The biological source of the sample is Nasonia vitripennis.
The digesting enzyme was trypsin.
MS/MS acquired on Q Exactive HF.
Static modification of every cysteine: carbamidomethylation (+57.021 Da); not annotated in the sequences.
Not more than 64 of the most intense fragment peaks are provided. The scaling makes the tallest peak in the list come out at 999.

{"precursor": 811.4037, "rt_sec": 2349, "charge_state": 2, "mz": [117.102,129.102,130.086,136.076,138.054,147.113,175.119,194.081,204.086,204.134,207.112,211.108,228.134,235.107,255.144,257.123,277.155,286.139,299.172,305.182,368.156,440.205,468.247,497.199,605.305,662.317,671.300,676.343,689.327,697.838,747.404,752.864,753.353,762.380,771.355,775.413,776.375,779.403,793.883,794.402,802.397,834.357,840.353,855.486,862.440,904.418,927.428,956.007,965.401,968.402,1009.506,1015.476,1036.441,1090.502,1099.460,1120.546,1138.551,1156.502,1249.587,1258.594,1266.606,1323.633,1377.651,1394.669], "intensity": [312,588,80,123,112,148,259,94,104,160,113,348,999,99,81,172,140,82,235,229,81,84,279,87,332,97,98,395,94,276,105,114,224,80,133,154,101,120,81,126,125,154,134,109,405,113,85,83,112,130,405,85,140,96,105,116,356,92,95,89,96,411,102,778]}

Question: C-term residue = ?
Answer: It is lysine (K).

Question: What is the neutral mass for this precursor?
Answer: The neutral mass is 1620.793 Da, from (m/z − 1.00728) × 2.

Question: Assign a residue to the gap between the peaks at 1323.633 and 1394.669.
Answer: The gap comes to 71.036. The residue that fits is alanine (A), residue mass 71.037.

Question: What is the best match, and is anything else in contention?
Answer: VQAGQEFSVAHYTGK
Conf.: very high
Other candidates: none in contention

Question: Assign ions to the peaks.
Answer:
- 228.134: b2
- 1394.669: y13
- 129.102: y1-H2O
- 1323.633: y12
- 862.440: y8
- 1009.506: y9
- 676.343: y6
- 1138.551: y10
- 211.108: b2-NH3
- 605.305: y5
- 468.247: y4
- 697.838: y13++
- 299.172: b3
- 305.182: y3
- 753.353: y14-NH3++
- 257.123: internal QAG
- 204.134: y2
- 775.413: y7
- 147.113: y1
- 802.397: precursor-H2O++
- 136.076: Imm-Y
- 1120.546: y10-H2O
- 752.864: y14-H2O++
- 207.112: internal FS-CO
- 1377.651: y13-NH3
- 235.107: internal FS
- 662.317: y12++
- 1266.606: y11
- 1249.587: y11-NH3
- 689.327: y13-NH3++
- 130.086: y1-NH3

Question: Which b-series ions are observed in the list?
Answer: b2 and b3.

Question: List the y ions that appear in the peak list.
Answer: y1, y2, y3, y4, y5, y6, y7, y8, y9, y10, y11, y12 and y13.

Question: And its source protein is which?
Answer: non-specific serine/threonine protein kinase (A0A7M7LTR7), residues 876 to 890; the same sequence is also encoded elsewhere (other genes: 4).

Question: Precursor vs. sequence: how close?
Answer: Expected m/z 811.4021; deviation +2.0 ppm.